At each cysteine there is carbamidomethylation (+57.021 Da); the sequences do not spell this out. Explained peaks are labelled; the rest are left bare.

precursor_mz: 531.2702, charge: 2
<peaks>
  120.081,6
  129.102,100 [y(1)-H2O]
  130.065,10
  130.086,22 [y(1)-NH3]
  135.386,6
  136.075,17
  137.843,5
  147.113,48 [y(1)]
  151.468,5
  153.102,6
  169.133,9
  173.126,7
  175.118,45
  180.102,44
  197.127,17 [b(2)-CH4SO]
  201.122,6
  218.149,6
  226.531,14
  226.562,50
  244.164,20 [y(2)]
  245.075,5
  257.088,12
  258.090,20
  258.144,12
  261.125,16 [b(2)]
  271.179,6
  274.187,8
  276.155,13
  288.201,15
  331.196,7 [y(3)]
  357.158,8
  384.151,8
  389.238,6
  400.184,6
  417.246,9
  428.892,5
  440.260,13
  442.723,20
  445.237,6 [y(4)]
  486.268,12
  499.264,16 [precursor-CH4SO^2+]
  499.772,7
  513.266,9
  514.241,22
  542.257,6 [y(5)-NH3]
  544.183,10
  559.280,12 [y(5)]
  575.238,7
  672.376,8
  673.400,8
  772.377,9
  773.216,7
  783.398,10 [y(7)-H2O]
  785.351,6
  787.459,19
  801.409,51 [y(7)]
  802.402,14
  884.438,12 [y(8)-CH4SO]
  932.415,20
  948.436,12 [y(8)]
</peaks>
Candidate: LM(ox)ELNNSPK (0.99)
Mods: oxidation on M2
Formula: C44H76N12O16S
Calculated monoisotopic mass: 1060.5223 Da
Explained intensity: 39%
Protein match: DNA polymerase III PolC-type (polC, H9UEM6)
Position in protein: 1277-1285
Precursor neutral mass: 1060.526 Da

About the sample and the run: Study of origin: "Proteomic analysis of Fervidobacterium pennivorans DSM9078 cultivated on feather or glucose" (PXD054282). Organism: Fervidobacterium pennivorans DSM 9078. Experimental condition: strain: DSM 9078; genome: CP003260. Proteins were proteolysed with trypsin. Spectra from Orbitrap Exploris 480.